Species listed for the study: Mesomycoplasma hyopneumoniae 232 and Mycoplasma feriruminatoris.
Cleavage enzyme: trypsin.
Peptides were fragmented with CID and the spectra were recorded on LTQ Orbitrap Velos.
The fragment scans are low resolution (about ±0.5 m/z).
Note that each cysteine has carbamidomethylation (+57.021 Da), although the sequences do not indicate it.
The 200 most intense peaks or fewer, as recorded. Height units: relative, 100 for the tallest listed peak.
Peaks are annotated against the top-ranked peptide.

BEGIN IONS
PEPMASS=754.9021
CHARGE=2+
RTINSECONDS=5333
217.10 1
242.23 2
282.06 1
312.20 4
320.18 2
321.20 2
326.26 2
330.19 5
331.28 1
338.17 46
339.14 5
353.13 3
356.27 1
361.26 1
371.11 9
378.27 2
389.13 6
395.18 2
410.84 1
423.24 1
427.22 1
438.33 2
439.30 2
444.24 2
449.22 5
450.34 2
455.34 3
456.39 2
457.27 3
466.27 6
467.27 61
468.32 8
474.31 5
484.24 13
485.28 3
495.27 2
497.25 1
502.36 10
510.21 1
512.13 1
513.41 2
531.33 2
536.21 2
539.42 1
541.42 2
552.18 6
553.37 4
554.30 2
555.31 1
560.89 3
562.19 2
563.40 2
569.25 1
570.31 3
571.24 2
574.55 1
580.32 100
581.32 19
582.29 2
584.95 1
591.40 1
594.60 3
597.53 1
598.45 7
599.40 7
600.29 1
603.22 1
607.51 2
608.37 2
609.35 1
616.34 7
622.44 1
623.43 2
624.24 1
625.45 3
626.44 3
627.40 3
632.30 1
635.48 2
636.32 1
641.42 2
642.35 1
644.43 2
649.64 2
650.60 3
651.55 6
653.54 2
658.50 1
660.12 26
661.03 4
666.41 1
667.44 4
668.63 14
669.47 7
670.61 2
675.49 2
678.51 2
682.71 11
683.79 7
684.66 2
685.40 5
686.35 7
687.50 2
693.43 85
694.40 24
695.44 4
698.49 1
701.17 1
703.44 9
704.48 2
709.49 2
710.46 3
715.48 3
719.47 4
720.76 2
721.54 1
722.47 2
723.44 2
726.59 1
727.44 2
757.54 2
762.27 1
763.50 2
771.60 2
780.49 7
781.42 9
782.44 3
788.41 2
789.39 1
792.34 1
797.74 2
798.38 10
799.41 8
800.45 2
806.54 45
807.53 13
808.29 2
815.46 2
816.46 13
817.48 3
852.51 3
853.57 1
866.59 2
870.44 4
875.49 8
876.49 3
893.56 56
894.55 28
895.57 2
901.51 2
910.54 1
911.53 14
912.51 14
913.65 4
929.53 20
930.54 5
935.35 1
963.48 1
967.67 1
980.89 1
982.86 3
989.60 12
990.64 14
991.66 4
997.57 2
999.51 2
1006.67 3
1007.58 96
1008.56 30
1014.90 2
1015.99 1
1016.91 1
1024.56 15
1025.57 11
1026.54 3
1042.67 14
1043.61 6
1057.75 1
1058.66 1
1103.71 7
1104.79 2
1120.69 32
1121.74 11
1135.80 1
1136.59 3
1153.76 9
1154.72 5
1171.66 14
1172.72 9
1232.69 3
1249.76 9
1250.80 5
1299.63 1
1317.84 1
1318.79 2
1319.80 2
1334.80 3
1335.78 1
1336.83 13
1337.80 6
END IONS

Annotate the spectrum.
y2 +YR = 338.17, y3 +E = 467.27, y4 +L = 580.32, y5 +L = 693.43, y6 +L = 806.54, y7 +S = 893.56, y8 +N = 1007.58, y9 +L = 1120.69, y10 +E = 1249.76, y11 +S = 1336.83, b4 = 389.13, b5 +L = 502.36, b6 +N = 616.34, b7 +S = 703.44, b8 +L = 816.46, b9 +L = 929.53, b10 +L = 1042.67, b11 +E = 1171.66, b12 +Y = 1334.80, y3-H2O = 449.22, y7-H2O = 875.49, y8-H2O = 989.60, y8-NH3 = 990.64, y9-NH3 = 1103.71, y10-NH3 = 1232.69, y11-H2O++ = 660.12, b4-H2O = 371.11, b5-H2O = 484.24, b7-H2O = 685.40, b7-NH3 = 686.35, b8-H2O = 798.38, b9-H2O = 911.53, b9-NH3 = 912.51, b10-H2O = 1024.56, a5 = 474.31, y3-H2O isotope = 450.34, y3 isotope = 468.32, y4 isotope = 581.32, b7-NH3 isotope = 687.50, y5 isotope = 694.40, b7 isotope = 704.48, y6 isotope = 807.53, b8 isotope = 817.48, y7 isotope = 894.55, b9-NH3 isotope = 913.65, b9 isotope = 930.54, y8-NH3 isotope = 991.66, y8 isotope = 1008.56, b10 isotope = 1043.61, y9-NH3 isotope = 1104.79, y9 isotope = 1121.74, b11 isotope = 1172.72, y10 isotope = 1250.80, b12 isotope = 1335.78, y11 isotope = 1337.80

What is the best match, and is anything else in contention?
TASELNSLLLEYR 0.99

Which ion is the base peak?
mz=580.32; ion=y4; description=the last 4 residues (LEYR), charge 1+

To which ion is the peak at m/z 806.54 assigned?
The annotation at m/z 806.54 is y6, which stands for the last 6 residues (LLLEYR), charge 1+.